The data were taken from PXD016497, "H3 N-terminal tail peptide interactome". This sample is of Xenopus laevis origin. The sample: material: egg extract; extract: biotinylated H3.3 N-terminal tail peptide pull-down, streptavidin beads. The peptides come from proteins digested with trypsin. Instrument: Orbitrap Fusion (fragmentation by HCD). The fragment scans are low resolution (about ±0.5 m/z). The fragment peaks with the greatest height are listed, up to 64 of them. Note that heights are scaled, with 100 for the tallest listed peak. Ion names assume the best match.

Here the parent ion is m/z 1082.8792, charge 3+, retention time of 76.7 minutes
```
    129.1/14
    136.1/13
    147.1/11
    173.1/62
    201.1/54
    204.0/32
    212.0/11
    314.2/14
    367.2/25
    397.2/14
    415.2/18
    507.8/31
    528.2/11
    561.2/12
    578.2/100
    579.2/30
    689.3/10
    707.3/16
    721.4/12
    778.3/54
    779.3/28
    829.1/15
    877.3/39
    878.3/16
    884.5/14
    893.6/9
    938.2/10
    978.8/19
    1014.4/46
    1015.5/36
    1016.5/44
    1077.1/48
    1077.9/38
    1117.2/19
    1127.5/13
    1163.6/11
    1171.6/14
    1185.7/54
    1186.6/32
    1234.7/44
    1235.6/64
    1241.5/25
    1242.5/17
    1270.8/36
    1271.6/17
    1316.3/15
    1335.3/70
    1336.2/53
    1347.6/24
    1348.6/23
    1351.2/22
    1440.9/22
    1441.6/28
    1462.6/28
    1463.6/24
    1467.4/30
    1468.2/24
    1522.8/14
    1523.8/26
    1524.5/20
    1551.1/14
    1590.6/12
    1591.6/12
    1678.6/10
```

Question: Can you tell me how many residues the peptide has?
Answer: It has 30 residues.

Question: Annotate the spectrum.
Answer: y1+ 147.1, y2+ 204.0, y3+ 367.2, y5+ 578.2, y6+ 707.3, y7+ 778.3, y8+ 877.3, y9+ 1014.4, y9++ 507.8, y10+ 1127.5, y11+ 1241.5, y13+ 1441.6, y13++ 721.4, y15++ 829.1, y25++ 1351.2, y27++ 1467.4, y28++ 1523.8, b2+ 201.1, b3+ 314.2, b4+ 415.2, b10+ 1016.5, b12+ 1234.7, b13+ 1347.6, b14+ 1462.6, b15+ 1590.6, b21++ 1117.2, b22++ 1185.7, b24++ 1270.8, b25++ 1335.3, b27++ 1440.9, b29++ 1551.1, y1-H2O+ 129.1, y5-NH3+ 561.2, y6-H2O+ 689.3, b4-H2O+ 397.2, b5-H2O+ 528.2, a2+ 173.1, precursor-H2O+++ 1077.1, imm Y 136.1, y5+ M+1 579.2, y7+ M+1 779.3, y8+ M+1 878.3, y9+ M+1 1015.5, y11+ M+1 1242.5, b13+ M+1 1348.6, b14+ M+1 1463.6, b15+ M+1 1591.6

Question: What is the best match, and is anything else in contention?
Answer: TVITMAADRGAFIDQSQSLNIHVAEPNYGK (99%)

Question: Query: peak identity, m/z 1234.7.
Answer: Ion b12+ is the peak at m/z 1234.7: the first 12 residues (TVITMAADRGAF), charge 1+.

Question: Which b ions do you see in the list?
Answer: b2, b3, b4, b10, b12, b13, b14, b15, b21, b22, b24, b25, b27 and b29.